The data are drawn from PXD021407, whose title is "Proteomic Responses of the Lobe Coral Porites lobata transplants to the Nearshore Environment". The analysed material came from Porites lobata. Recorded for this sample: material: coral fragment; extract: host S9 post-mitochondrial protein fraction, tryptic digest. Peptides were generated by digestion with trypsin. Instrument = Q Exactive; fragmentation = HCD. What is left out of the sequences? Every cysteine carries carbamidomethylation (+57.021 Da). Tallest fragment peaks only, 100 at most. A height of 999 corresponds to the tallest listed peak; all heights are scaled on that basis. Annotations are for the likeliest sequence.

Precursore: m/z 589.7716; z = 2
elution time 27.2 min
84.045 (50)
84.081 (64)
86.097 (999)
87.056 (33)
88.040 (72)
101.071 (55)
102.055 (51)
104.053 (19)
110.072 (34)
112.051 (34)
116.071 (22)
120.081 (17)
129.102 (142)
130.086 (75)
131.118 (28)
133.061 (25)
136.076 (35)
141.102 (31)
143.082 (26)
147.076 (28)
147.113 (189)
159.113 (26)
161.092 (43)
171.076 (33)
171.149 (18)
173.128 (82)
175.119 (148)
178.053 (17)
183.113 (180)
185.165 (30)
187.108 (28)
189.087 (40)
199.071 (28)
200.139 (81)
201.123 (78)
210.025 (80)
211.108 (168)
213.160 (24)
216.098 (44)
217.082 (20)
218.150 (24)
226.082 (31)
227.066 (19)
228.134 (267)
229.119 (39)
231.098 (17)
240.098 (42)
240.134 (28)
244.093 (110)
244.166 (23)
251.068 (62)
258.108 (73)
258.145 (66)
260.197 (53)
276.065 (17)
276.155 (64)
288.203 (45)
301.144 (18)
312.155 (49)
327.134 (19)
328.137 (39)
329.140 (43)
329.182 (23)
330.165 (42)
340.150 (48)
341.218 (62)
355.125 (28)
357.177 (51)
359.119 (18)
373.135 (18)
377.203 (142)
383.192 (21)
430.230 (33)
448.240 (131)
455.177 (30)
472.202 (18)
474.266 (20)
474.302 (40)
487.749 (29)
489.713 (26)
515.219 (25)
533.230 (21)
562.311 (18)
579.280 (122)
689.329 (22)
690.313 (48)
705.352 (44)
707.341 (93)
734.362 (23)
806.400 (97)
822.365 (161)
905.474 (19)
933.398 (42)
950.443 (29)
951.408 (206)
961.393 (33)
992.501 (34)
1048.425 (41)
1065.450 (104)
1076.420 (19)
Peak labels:
147.113 y1
276.155 y2
377.203 y3
448.240 y4
579.280 y5
707.341 y6
822.365 y7
951.408 y8
1065.450 y9
533.230 y9++
228.134 b2
357.177 b3
472.202 b4
129.102 y1-H2O
130.086 y1-NH3
258.145 y2-H2O
430.230 y4-H2O
689.329 y6-H2O
690.313 y6-NH3
933.398 y8-H2O
1048.425 y9-NH3
211.108 b2-NH3
340.150 b3-NH3
455.177 b4-NH3
200.139 a2
329.182 a3
216.098 int NE-CO
226.082 int NE-H2O
231.098 int TE
244.093 int NE
355.125 int EDQ-H2O
359.119 int NED
373.135 int EDQ
84.045 imm E-H2O
84.081 imm K-NH3
86.097 imm L/I
87.056 imm N
88.040 imm D
101.071 imm Q
102.055 imm E
104.053 imm M
First choice: LNEDQMATEK 0.99
Mods: none
Theoretical neutral mass: 1177.5285 Da
Bond coverage: 9 of 9
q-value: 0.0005
Source protein: Transaldolase (PLOB_00024972, A0ABN8MVQ3)
Residues: 288-297
Peptide ends: one end was not made by the enzyme